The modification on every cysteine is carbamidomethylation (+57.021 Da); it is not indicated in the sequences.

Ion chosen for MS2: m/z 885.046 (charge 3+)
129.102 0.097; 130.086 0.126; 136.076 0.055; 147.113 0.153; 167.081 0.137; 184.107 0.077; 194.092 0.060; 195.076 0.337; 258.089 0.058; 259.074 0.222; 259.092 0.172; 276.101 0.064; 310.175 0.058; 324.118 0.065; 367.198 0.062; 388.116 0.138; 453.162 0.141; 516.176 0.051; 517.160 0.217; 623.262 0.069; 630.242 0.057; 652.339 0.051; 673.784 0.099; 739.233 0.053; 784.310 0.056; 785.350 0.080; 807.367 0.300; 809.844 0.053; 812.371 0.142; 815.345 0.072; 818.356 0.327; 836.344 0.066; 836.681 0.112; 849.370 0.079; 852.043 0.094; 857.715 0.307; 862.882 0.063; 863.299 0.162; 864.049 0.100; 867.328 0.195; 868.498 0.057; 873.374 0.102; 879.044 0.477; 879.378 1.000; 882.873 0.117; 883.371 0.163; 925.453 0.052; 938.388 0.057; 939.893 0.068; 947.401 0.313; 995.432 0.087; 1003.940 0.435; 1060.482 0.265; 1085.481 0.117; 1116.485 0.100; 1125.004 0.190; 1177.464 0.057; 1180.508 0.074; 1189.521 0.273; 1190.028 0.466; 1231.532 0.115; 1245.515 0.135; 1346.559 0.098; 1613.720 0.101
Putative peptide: QM[Oxidation]EELIEEPGLTCCICREGYK with a sodium ion in place of a proton (+21.982 Da); the site is not settled [good]
Measured neutral mass: 2652.116 Da
Assigned peaks:
ion	m/z
y1	147.113
y2	310.175
y3	367.198
y5	652.339
y6	812.371
y7	925.453
y8	1085.481
y9	1245.515
y9++	623.262
y10	1346.559
y10++	673.784
y13	1613.720
y13++	807.367
y14++	882.873
y15++	947.401
y16++	1003.940
y17++	1060.482
y18++	1125.004
y19++	1189.521
b2	276.101
y1-H2O	129.102
y1-NH3	130.086
y15-H2O++	938.388
y16-NH3++	995.432
y18-NH3++	1116.485
y19-H2O++	1180.508
b2-H2O	258.089
b2-NH3	259.074
b3-NH3	388.116
b4-H2O	516.176
b4-NH3	517.160
b5-NH3	630.242
b10-NH3	1177.464
p-H2O+++	879.044
p-NH3+++	879.378
internal-EE	259.092
Imm-Y	136.076
y14++ M+1	883.371
y19++ M+1	1190.028

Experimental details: Digestion: trypsin. Instrument: Orbitrap Exploris 480; fragmentation: HCD.